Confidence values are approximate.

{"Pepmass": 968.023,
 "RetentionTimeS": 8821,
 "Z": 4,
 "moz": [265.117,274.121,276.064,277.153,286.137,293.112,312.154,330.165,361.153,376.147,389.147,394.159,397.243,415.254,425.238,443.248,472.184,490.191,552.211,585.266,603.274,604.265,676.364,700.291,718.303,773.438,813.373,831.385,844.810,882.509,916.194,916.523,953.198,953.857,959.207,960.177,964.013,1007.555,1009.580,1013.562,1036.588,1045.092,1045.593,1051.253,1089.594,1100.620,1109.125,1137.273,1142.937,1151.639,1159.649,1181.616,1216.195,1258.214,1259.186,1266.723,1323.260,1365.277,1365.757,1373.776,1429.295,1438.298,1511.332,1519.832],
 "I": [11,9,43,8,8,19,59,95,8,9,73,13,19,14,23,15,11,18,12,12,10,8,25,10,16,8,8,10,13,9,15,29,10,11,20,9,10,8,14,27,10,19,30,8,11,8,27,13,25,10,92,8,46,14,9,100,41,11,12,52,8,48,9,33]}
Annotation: 1266.723 = y21 2+, 330.165 = b3, 1159.649 = y19 2+, 389.147 = int. LC(cam)D, 312.154 = b3-H2O, 1373.776 = y23 2+, 1438.298 = y24 2+, 1216.195 = y20 2+, 276.064 = int. C(cam)D, 1323.260 = y22 2+, 1519.832 = y25 2+, 1045.593 = y17 2+ 13C, 916.523 = y23 3+ 13C, 1013.562 = y25 3+, 1109.125 = y18 2+, 676.364 = y5, 1142.937 = y28 3+, 425.238 = b4-H2O, 959.207 = y24 3+, 293.112 = int. YE, 1045.092 = y17 2+, 490.191 = int. DTLC(cam), 718.303 = b6, 916.194 = y23 3+, 443.248 = b4, 1258.214 = y21-NH3 2+, 415.254 = a4, 1009.580 = y16 2+, 844.810 = y21 3+, 394.159 = int. YET, 585.266 = b5-H2O, 552.211 = int. C(cam)DLY, 1089.594 = y27 3+, 1365.277 = y23-NH3 2+, 265.117 = int. YE-CO, 700.291 = b6-H2O, 603.274 = b5, 831.385 = b7, 1036.588 = y17-NH3 2+, 274.121 = int. LC(cam), 376.147 = int. YET-H2O, 882.509 = y22 3+, 1511.332 = y25-NH3 2+, 277.153 = int. LY, 813.373 = b7-H2O, 1051.253 = y26 3+, 1429.295 = y24-H2O 2+, 773.438 = y12 2+, 1100.620 = y18-NH3 2+
Rank 1: LDTLC(cam)DLYETLTITQAVIFINTRRKVDWLTEK (prob. 0.95)
Formula: C174H282N44O53S; Residues the ladder does not order: L1-T3, V17-I20, N21-D27, W28-K32

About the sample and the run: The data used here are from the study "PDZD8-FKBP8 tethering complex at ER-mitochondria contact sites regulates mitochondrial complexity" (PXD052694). Sample organism: Mus musculus. Experimental condition: strain: Neuro2a; material: cells; genotype: Pdzd8-V5-TurboID knock-in; treatment: biotin; dose: 50 µM; time: 30 min; medium: DMEM complete; extract: streptavidin-enriched biotinylated peptides. Cleaved with trypsin. The instrument used was Q Exactive.